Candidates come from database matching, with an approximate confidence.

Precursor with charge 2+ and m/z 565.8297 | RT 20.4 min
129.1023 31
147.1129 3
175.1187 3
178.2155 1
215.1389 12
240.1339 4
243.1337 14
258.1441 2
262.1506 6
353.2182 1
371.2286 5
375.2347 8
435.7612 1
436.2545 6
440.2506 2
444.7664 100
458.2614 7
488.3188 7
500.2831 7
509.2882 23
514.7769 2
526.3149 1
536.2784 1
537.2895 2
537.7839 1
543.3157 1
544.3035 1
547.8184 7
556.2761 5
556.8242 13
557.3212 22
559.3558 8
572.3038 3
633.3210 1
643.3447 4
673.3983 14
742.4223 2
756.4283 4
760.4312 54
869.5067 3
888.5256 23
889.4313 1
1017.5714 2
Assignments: 175.12 y1 +R; 262.15 y2 +S; 375.23 y3 +L; 488.32 y4 +I; 559.36 y5 +A; 673.40 y6 +N; 760.43 y7 +S; 888.53 y8 +K; 444.77 y8^2; 1017.57 y9 +E; 509.29 y9^2; 243.13 b2 +LE; 371.23 b3 +K; 458.26 b4 +S; 572.30 b5 +N; 643.34 b6 +A; 756.43 b7 +I; 869.51 b8 +L; 742.42 y7-18; 435.76 y8-18^2; 436.25 y8-17^2; 500.28 y9-18^2; 353.22 b3-18; 440.25 b4-18; 215.14 a2; 556.82 precursor-18^2; 557.32 precursor-17^2; 240.13 int. EK-18; 258.14 int. EK
Peptide call: LEKSNAILSR
Match confidence: 99%
Modified residues: none; Elemental formula: C48H87N15O16; Monoisotopic mass: 1129.6455 Da; Matched intensity: 86%; Neutral mass: 1129.645 Da; Residues whose order the peaks leave open: none

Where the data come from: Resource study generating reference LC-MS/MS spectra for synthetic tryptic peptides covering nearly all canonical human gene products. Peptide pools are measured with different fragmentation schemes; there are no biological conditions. Sample details: run type: standard. Fragment ions were generated by HCD. Source: synthetic peptides.